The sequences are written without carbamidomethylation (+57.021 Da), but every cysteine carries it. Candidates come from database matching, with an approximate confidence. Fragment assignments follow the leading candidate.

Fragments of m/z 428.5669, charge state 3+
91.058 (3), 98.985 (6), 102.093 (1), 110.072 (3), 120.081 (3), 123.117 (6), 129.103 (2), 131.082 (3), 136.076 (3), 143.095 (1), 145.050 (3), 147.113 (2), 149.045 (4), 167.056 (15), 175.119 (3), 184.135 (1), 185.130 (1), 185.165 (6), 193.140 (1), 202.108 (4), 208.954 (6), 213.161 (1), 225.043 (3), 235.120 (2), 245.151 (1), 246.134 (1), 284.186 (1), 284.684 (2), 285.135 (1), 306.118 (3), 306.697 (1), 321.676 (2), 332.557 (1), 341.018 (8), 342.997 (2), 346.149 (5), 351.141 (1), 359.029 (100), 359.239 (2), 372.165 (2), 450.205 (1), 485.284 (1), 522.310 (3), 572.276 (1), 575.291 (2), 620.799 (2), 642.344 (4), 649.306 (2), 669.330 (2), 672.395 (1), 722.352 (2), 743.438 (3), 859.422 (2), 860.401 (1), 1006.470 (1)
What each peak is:
ion	m/z
y1	175.119
y3	359.239
y4	522.310
b4	351.141
b5	450.205
b7	649.306
precursor^2+	642.344
imm(H)	110.072
imm(Y)	136.076
Rank 1: [Acetyl]-GGGHVAQIYAIR
Conf.: 35%
Runners-up: none
Observed mass: 1282.679 Da

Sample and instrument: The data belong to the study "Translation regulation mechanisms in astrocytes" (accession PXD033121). This one is from Mus musculus. Proteins were digested with trypsin. Mass spectrometer: Q Exactive HF. Fragmentation method: HCD.